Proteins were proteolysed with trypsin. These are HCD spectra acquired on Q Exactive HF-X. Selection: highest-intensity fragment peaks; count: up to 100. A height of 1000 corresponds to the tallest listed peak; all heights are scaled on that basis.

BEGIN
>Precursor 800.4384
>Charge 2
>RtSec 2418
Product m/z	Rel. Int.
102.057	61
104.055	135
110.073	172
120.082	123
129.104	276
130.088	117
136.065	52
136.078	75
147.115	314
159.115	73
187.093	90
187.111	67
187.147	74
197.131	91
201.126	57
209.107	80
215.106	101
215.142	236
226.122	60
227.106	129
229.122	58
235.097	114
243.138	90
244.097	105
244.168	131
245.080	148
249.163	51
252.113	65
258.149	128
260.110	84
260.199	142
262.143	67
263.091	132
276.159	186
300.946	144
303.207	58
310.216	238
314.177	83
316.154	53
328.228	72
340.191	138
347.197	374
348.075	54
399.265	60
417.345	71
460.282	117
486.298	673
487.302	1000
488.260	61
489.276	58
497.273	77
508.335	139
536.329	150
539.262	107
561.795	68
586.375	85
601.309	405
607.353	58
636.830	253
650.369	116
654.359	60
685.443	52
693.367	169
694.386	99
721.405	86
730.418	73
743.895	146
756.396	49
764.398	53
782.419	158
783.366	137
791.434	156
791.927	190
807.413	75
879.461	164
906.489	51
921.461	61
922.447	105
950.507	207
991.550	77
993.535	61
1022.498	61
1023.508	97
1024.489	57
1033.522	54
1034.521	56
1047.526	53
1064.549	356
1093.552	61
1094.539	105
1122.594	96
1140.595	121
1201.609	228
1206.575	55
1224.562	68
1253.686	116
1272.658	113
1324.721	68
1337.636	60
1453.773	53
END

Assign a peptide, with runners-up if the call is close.
ITIAHNAGQSFIAEK 99%

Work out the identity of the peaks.
ion	m/z
immonium E	102.057
immonium H	110.073
immonium F	120.082
y1-H2O	129.104
y1-NH3	130.088
y1	147.115
a2	187.147
b2-H2O	197.131
int(AH)	209.107
b2	215.142
int(HN)	252.113
y2-H2O	258.149
y2	276.159
b3-H2O	310.216
int(IAE)	314.177
b3	328.228
y3	347.197
b4	399.265
y4	460.282
b10-H2O++	488.260
b5	536.329
b11-H2O++	561.795
y11++	601.309
y5	607.353
y12++	636.830
b6	650.369
y13++	693.367
y6	694.386
b7	721.405
y14++	743.895
precursor-H2O++	791.434
precursor-NH3++	791.927
y8	879.461
b9	906.489
y9	950.507
y10-NH3	1047.526
y10	1064.549
b11-H2O	1122.594
b11	1140.595
y11	1201.609
b12	1253.686
y12	1272.658
b13	1324.721
b14	1453.773

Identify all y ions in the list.
y1, y2, y3, y4, y5, y6, y8, y9, y10, y11, y12, y13 and y14.

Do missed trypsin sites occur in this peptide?
There are none.

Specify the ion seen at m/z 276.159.
For m/z 276.159, the assignment is y2: the last 2 residues (EK), charge 1+.

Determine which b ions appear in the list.
b2, b3, b4, b5, b6, b7, b9, b11, b12, b13 and b14.